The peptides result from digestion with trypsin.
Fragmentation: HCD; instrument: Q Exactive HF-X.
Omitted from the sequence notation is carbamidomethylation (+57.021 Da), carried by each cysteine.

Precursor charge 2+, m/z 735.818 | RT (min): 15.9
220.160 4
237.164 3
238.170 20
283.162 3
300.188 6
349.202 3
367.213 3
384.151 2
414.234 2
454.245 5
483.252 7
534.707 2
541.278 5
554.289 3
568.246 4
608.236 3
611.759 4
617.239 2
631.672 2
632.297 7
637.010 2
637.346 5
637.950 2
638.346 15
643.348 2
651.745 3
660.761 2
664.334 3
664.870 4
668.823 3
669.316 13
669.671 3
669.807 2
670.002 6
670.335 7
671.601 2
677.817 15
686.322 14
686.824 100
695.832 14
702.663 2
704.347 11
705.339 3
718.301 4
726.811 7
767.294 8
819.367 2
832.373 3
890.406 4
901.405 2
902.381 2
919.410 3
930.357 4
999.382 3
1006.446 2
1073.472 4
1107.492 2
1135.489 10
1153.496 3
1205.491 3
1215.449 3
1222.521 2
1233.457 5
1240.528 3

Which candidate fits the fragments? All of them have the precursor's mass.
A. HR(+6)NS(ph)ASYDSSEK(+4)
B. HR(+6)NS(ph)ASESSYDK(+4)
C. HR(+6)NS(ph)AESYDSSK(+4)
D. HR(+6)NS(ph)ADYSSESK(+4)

D, i.e. HR(+6)NS(ph)ADYSSESK(+4). Series b and y, matched ions: 7 for A, 6 for B, 8 for C and 14 for D.

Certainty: almost certain
Matched peaks: 220.160 y2-18; 238.170 y2; 283.162 b2-17; 300.188 b2; 349.202 y3-18; 367.213 y3; 384.151 b6^2; 414.234 b3; 454.245 y4; 483.252 b4-98; 541.278 y5; 554.289 b5-98; 568.246 b10-98^2; 608.236 b10-18^2; 611.759 b11-98^2; 617.239 b10^2; 651.745 b11-18^2; 669.316 b6-98; 686.824 parent-98^2; 704.347 y6; 726.811 parent-18^2; 767.294 b6; 819.367 y7; 832.373 b7-98; 890.406 y8; 919.410 b8-98; 930.357 b7; 999.382 b8-18; 1006.446 b9-98; 1073.472 y10-98; 1135.489 b10-98; 1215.449 b10-18; 1222.521 b11-98; 1233.457 b10